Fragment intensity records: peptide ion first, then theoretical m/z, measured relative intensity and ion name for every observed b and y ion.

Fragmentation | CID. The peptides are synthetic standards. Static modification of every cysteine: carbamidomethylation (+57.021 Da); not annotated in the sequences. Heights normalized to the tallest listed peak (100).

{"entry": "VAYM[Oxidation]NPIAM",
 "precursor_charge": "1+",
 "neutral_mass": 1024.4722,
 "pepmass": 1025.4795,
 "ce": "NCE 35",
 "mz": [431.232, 481.212, 545.275, 595.254, 692.307, 805.391, 855.374, 876.428, 926.411],
 "int": [8, 4, 9, 20, 8, 26, 13, 100, 2],
 "assignment": ["y4", "b4", "y5", "b5", "b6", "b7", "y7", "b8", "y8"]}

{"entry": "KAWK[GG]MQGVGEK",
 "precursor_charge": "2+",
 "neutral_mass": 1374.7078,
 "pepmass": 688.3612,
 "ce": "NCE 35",
 "mz": [200.139, 245.137, 276.155, 333.177, 374.687, 380.202, 386.219, 432.245, 444.231, 472.742, 489.267, 495.755, 522.276, 550.787, 588.795, 615.308, 617.325, 624.314, 628.357, 748.366, 759.397, 887.456, 944.477, 990.504, 1043.546, 1100.567, 1176.583, 1229.609, 1247.620],
 "int": [2, 1, 5, 43, 2, 2, 13, 12, 2, 3, 51, 11, 3, 3, 100, 26, 29, 46, 29, 90, 22, 27, 10, 46, 56, 11, 36, 32, 52],
 "assignment": ["b2", "y5 2+", "y2", "y3", "y7 2+", "b5 2+", "b3", "y4", "b6 2+", "b7 2+", "y5", "y8 2+", "b8 2+", "b9 2+", "y9 2+", "b10 2+", "y6", "y10 2+", "b4", "y7", "b5", "b6", "b7", "y8", "b8", "b9", "y9", "b10", "y10"]}

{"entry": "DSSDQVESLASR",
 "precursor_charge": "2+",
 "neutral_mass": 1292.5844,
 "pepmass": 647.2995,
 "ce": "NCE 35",
 "mz": [203.066, 262.151, 290.098, 333.188, 405.125, 445.241, 446.272, 502.754, 533.184, 546.270, 589.786, 632.252, 662.347, 761.295, 848.327, 889.474, 961.411, 1004.501, 1032.448, 1091.533, 1119.480],
 "int": [3, 24, 2, 38, 8, 4, 19, 2, 69, 20, 5, 38, 100, 74, 11, 19, 19, 13, 20, 8, 6],
 "assignment": ["b2", "y2", "b3", "y3", "b4", "y8 2+", "y4", "y9 2+", "b5", "y10 2+", "y11 2+", "b6", "y6", "b7", "b8", "y8", "b9", "y9", "b10", "y10", "b11"]}